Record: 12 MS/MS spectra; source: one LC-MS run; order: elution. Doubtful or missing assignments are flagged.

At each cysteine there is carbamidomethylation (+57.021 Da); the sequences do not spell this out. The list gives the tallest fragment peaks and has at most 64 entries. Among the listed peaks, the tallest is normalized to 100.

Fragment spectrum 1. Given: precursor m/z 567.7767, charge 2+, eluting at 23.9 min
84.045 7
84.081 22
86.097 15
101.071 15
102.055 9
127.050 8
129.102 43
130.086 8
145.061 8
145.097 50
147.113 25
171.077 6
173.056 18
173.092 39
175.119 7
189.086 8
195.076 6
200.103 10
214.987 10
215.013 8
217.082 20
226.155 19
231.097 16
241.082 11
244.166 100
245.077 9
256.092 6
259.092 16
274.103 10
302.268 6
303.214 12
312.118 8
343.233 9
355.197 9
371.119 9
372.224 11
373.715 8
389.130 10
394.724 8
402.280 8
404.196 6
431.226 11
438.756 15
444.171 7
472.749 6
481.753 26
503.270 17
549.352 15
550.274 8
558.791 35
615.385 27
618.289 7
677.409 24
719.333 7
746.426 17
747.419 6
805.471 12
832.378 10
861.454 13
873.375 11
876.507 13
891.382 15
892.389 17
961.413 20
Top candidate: GDTDMGSKVPK, almost certain
Fragment annotation:
244.166: y2
129.102: y1-H2O
615.385: y6
481.753: y9++
147.113: y1
84.081: imm. K-NH3
226.155: y2-H2O
173.056: b2
892.389: b9 13C
746.426: y7
891.382: b9
861.454: y8
372.224: int GSKV
431.226: y8++
873.375: b9-H2O
389.130: b4
274.103: b3
371.119: b4-H2O
343.233: y3
145.061: a2
373.715: y7++
130.086: y1-NH3
404.196: int MGSK
256.092: b3-H2O
472.749: y9-H2O++
Likely also present: EEAQQFVRK, charge 2, m/z 567.80; its peaks: b2 259.092, y2 303.214, y3 402.280, y4 549.352, y5 677.409, y6 805.471, y7 876.507

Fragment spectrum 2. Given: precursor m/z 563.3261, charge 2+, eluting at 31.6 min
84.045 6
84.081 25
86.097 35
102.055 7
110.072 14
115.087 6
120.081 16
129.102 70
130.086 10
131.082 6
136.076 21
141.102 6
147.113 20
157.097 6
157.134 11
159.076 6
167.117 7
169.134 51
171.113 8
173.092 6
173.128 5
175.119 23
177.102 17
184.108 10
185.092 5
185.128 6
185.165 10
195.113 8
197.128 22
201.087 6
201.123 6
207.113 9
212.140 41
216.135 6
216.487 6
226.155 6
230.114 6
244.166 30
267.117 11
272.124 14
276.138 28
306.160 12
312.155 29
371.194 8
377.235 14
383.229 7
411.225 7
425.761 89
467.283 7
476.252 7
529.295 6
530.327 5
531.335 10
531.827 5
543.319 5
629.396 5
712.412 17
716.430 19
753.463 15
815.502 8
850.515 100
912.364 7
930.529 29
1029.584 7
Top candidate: KM(+15.99)PPLSAPLR, highly likely
Fragment annotation:
850.515: y8
425.761: y8++
212.140: b2-CH4SO
86.097: imm. L/I
276.138: b2
84.081: imm. K-NH3
175.119: y1
753.463: y7
377.235: y7++

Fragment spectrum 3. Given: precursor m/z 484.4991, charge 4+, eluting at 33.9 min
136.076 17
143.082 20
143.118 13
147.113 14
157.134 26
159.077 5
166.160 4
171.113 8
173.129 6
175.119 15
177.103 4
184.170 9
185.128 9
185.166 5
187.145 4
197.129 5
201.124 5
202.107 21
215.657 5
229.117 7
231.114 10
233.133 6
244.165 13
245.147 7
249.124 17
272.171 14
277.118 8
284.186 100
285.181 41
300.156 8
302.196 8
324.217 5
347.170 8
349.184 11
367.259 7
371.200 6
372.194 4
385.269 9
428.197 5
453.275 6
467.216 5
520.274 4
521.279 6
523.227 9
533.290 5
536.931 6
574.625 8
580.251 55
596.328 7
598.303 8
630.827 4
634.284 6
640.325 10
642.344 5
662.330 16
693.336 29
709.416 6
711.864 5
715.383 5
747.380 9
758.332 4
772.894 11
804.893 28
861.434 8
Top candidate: AAALDAVKEEM(+15.99)KETTSPK, almost certain
Fragment annotation:
693.336: b13-NH3++
804.893: y14++
143.082: b2
662.330: y6
147.113: y1
244.165: y2
772.894: y14-CH4SO++
747.380: y13++
300.156: int ALD
598.303: y16+++
861.434: y15++
574.625: y15+++
536.931: y14+++
711.864: y12++
533.290: y5
715.383: y13-CH4SO++

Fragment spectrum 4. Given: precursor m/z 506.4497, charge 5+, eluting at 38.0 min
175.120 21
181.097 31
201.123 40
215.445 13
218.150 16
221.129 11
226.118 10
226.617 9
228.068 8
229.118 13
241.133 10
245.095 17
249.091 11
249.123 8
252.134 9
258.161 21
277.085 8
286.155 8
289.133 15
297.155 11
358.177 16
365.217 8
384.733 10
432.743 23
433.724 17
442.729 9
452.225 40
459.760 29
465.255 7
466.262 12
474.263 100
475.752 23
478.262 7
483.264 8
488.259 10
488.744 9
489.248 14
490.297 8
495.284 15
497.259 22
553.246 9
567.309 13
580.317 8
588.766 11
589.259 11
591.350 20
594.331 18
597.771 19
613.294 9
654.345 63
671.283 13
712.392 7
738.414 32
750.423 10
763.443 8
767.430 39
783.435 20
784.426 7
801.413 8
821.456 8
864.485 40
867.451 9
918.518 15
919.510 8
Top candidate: WVM(+15.99)IEHHSSAM(+15.99)PTAPAGLKPAQH, highly likely
Fragment annotation:
452.225: y4
459.760: y9++
258.161: a2
597.771: b10++
594.331: y12++
495.284: y10++
918.518: y9
671.283: b11++
297.155: int PAQ
588.766: b10-H2O++
750.423: y7
226.118: int PAG
226.617: y4++
553.246: b9-H2O++
286.155: b2
821.456: y8
580.317: y5
Likely also present: M(+15.99)PLSTTFAK, charge 2, m/z 506.26; its peaks: y2 218.150, b2 245.095, b3 358.177, y3 365.217, y4 466.262, y5 567.309, y6 654.345, y7 767.430, y8 864.485

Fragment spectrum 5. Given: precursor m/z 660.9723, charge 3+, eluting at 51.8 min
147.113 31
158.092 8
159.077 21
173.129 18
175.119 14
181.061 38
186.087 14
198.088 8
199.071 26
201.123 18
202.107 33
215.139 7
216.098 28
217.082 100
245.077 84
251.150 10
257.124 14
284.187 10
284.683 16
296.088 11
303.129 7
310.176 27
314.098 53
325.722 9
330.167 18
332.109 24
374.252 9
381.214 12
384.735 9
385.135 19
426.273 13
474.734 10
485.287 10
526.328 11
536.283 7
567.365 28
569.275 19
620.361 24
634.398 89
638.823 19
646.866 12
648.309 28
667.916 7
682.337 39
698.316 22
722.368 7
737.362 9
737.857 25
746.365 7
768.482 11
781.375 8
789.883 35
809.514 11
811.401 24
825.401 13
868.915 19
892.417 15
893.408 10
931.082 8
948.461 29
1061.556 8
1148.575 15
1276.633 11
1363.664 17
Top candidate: DESASQSGASLHLEGMAYK, almost certain
Fragment annotation:
217.082: a2
245.077: b2
314.098: b3-H2O
682.337: y13++
789.883: y15++
147.113: y1
948.461: y8
216.098: int SQ
310.176: y2
737.857: y14-NH3++
332.109: b3
811.401: y7
698.316: y6
159.077: int SA
569.275: y5
385.135: b4-H2O
868.915: y17++
638.823: y12++
201.123: int SL
173.129: int SL-CO
1363.664: y13
1148.575: y10
825.401: y16++
381.214: y3
1276.633: y12
474.734: y8++
251.150: int LH
737.362: y14-H2O++
198.088: int SQ-H2O
781.375: y15-NH3++
746.365: y14++
303.129: int SQS

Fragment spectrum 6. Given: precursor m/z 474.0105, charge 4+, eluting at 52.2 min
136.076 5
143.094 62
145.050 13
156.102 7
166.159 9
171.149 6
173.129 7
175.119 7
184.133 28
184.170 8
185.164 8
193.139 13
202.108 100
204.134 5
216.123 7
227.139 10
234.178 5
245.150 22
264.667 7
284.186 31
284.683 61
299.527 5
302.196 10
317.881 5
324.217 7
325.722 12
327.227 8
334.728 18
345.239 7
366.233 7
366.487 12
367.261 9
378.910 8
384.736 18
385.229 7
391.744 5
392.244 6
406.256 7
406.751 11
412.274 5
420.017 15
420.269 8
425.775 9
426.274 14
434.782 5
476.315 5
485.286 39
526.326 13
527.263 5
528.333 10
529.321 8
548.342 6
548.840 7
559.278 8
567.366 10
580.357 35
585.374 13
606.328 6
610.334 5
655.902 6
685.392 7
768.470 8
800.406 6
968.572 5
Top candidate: IVRPNPVGM(+15.99)LGHMLGTGK, highly likely
Fragment annotation:
580.357: b5
559.278: y11++
185.164: a2
800.406: y8
606.328: y6
204.134: y2

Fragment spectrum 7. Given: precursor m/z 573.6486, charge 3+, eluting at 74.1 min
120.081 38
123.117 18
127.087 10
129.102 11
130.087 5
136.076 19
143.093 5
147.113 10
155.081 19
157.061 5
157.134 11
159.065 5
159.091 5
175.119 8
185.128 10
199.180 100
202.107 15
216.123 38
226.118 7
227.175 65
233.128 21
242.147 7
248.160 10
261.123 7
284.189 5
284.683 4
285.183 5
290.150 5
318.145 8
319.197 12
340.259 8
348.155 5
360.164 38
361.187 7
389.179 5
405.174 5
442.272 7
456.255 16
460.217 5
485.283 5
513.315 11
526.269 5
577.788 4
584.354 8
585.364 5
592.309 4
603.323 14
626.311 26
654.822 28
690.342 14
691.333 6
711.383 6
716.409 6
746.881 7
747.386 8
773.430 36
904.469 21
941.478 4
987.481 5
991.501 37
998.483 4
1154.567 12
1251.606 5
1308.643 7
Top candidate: LLLAGPYSMGLFHATK, almost certain
Fragment annotation:
199.180: a2
227.175: b2
120.081: imm. F
991.501: y9
773.430: y7
654.822: y12++
626.311: y11++
904.469: y8
233.128: int PY-CO
136.076: imm. Y
155.081: int GP
456.255: y4
690.342: y13++
603.323: y5
319.197: y3
1154.567: y10
157.134: int LA-CO
129.102: y1-H2O
185.128: int LA
248.160: y2
127.087: int GP-CO
147.113: y1
340.259: b3
318.145: int GPY
747.386: y14++ 13C
261.123: int PY
1308.643: y12
226.118: int AGP
746.881: y14++
716.409: y6
405.174: int GPYS
348.155: int PYS
389.179: int AGPY
1251.606: y11
130.087: y1-NH3
577.788: y10++

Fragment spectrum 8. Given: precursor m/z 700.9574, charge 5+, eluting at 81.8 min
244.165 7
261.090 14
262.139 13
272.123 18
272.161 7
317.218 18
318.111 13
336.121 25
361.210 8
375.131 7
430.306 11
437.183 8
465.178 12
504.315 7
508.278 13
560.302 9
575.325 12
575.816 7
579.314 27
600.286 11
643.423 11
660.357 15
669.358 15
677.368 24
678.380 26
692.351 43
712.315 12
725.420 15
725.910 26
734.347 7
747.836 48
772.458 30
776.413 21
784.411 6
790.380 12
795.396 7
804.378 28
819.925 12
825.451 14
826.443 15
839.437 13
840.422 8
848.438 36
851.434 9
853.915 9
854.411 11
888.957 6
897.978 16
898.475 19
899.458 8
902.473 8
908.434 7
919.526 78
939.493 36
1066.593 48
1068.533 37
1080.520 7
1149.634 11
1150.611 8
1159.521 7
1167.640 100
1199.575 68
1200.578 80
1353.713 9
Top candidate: DWKEMVHDPEVGAIVVGSPTPFHAEQIIEAAK, highly likely
Fragment annotation:
747.836: b13++
848.438: y16++
772.458: y7
804.378: b14++
677.368: y12++
776.413: y14++
898.475: y17++ 13C
272.123: int EAA
897.978: y17++
839.437: y16-H2O++
819.925: y15++
712.315: b12++
854.411: b15++ 13C
1353.713: y12
853.915: b15++
272.161: y3-NH3
888.957: y17-H2O++
Likely also present: TVMENFVAFVDK, charge 2, m/z 700.35; its peaks: y2 262.139, y3 361.210, y4 508.278, y5 579.314, y6 678.380, y7 825.451, y8 939.493, y9 1068.533, y10 1199.575

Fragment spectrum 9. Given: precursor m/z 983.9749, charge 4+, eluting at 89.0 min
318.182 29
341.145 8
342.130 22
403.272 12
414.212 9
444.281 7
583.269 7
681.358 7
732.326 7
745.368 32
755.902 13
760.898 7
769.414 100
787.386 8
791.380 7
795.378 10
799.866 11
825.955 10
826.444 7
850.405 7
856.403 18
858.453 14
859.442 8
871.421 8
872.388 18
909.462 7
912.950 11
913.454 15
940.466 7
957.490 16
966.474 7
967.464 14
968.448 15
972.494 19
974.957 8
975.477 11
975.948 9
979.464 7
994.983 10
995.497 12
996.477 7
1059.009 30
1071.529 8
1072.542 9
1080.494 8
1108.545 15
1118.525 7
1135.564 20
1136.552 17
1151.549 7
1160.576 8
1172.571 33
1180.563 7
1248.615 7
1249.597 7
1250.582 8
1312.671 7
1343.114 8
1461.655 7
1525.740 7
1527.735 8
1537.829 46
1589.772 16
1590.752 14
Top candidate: LHYGDLTDSTNLMHIIYEVQPDEIYNLGAM(+15.99)SHVK, highly likely
Fragment annotation:
1172.571: b20++
745.368: y7
1059.009: b18++
342.130: int PDE
1135.564: y10
972.494: y9
856.403: b15++
1589.772: y14
1108.545: b19++
913.454: b16++ 13C
858.453: y8
799.866: b14++
912.950: b16++
795.378: y14++
414.212: b3
1343.114: b23++
341.145: int QPD
1118.525: y10-NH3
1461.655: b13
979.464: precursor-H2O++++
850.405: y15-H2O++

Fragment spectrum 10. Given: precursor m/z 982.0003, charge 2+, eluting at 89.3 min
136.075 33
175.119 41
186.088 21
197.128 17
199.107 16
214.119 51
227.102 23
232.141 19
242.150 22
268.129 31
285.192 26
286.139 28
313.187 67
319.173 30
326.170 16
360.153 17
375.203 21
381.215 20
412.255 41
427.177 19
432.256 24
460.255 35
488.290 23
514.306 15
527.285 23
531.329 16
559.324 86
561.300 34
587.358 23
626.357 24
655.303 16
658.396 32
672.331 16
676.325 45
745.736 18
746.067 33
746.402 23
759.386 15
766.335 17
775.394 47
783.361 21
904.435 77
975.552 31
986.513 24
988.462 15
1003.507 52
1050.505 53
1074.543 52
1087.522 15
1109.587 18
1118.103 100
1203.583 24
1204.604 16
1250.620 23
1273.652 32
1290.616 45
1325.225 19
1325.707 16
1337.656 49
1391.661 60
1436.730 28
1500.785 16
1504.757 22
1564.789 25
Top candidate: SPTIQVSSIGAIIDM(+15.99)MQR, about even or SPTIQVSSIGAIIDMM(+15.99)QR, less likely
Fragment annotation for the leading candidate:
904.435: y7-H2O
1050.505: y9
1337.656: y12
175.119: y1
1273.652: y12-CH4SO
268.129: b3-H2O
1436.730: y13
286.139: b3
1564.789: y14
626.357: b6
986.513: y9-CH4SO
527.285: b5
1250.620: y11
242.150: int IGA
381.215: b4-H2O
1500.785: y14-CH4SO

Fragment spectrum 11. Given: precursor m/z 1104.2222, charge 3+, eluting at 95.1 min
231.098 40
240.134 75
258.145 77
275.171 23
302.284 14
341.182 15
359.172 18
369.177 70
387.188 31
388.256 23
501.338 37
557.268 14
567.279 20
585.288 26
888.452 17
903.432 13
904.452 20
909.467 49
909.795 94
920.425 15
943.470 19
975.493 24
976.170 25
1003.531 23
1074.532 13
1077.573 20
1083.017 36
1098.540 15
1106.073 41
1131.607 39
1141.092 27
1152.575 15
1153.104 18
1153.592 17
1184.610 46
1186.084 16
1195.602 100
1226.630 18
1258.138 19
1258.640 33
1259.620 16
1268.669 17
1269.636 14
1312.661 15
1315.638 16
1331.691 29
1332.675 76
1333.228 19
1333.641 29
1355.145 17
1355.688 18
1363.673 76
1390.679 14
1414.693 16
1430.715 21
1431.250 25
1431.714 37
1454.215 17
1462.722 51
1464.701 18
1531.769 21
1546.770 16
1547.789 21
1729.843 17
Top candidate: GVTEPTPNFSAGFGAAFLTLHPTM(+15.99)YADLLQK, highly likely
Fragment annotation:
1195.602: y10
258.145: b3
1332.675: y11
1363.673: y25++
240.134: b3-H2O
369.177: b4-H2O
1462.722: y27++
1184.610: y22++
231.098: int TE
1131.607: y10-CH4SO
501.338: y4
1258.640: y23++ 13C
387.188: b4
1331.691: y25-CH4SO++
1141.092: y21++
585.288: b6
1003.531: y18++
388.256: y3
275.171: y2
567.279: b6-H2O
943.470: b9
1258.138: y23++
359.172: int PNF
1268.669: y11-CH4SO
1454.215: y27-NH3++
1315.638: y11-NH3
1546.770: y13
1098.540: y9
557.268: int PTPNF

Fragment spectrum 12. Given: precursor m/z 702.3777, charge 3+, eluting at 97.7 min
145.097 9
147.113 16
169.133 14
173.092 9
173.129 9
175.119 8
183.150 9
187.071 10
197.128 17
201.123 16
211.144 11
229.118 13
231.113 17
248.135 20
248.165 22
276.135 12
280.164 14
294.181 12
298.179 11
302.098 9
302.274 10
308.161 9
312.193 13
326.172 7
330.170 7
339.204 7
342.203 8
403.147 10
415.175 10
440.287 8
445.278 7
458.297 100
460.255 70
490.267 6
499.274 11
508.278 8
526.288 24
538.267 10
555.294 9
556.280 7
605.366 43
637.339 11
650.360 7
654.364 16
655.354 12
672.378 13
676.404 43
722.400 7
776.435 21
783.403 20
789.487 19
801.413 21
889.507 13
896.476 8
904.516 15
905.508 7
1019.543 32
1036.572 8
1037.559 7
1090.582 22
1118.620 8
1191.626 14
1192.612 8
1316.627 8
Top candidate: QFPVTVELTADDLAFPLTK, almost certain
Fragment annotation:
458.297: y4
676.404: y6
605.366: y5
1019.543: y9
526.288: int PVTVE
1090.582: y10
801.413: b7
783.403: b7-H2O
789.487: y7
197.128: int PV
654.364: b6-H2O
201.123: int VT
147.113: y1
904.516: y8
1191.626: y11
280.164: int PVT-H2O
169.133: int PV-CO
229.118: int VE
672.378: b6
312.193: int PLT
276.135: b2
294.181: y5-H2O++
298.179: int PVT
211.144: int PL
187.071: int AD
403.147: int TADD
173.092: int TA
145.097: int TA-CO
555.294: b5-H2O
173.129: int VT-CO
183.150: int PL-CO
302.098: int ADD
1316.627: b12
440.287: y4-H2O
342.203: int VEL
556.280: b5-NH3

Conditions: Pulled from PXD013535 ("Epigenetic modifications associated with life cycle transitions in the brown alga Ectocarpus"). Sample origin: Ectocarpus siliculosus. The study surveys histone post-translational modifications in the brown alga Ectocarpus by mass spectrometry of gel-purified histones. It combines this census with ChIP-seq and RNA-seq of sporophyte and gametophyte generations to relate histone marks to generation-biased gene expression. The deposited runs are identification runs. Experimental condition: strain: Ec32; material: histones from isolated nuclei; extract: acid-extracted histones, SDS-PAGE gel band, protease digest. The peptides come from proteins digested with trypsin. MS instrument: Q Exactive HF-X | fragmentation: HCD.